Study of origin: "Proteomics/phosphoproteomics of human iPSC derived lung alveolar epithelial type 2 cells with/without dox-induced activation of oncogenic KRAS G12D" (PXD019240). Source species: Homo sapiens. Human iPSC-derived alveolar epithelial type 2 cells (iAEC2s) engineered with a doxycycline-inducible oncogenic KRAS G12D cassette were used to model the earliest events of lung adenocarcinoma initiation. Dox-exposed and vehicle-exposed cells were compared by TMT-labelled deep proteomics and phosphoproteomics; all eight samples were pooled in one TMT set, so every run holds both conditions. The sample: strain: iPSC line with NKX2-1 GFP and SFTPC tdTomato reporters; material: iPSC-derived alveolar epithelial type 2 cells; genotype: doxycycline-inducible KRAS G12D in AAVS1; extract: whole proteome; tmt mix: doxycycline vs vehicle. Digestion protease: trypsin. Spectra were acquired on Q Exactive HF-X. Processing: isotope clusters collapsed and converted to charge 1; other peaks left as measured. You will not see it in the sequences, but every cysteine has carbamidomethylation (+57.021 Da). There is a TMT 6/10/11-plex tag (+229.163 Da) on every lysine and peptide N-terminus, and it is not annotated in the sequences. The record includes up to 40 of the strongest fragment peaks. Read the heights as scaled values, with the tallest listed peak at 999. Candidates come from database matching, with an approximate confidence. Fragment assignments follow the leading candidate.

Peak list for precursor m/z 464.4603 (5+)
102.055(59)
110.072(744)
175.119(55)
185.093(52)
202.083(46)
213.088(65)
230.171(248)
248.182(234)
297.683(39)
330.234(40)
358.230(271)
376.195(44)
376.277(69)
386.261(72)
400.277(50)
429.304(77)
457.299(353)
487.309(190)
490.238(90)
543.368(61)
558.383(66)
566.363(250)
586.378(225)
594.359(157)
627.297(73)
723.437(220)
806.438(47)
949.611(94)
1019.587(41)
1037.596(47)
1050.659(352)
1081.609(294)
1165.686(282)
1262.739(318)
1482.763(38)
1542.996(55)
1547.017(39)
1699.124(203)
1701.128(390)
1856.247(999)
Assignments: 110.07 immonium H, 1081.61 y(7), 230.17 cleaved tag, 586.38 b(4), 723.44 b(5), 487.31 b(3), 490.24 y(4), 627.30 y(5), 558.38 a(4), 102.06 immonium E, 175.12 y(1), 400.28 b(2), 1037.60 b(8), 376.20 y(3), 1019.59 b(8)-18, 1482.76 y(11)
Top candidate: GISVHISNAEPKHNSNR (0.99)
PTMs: only the fixed ones
Elemental formula: C93[13C]8H166N30[15N]2O30
Intensity explained: 35%
Bonds covered: 11 of 16
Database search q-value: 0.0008
From protein: TAR DNA-binding protein 43 (TARDBP, Q13148)
Order taken from the database: G1-I2, S7-N8, A9-E10, P11-K12, S15-N16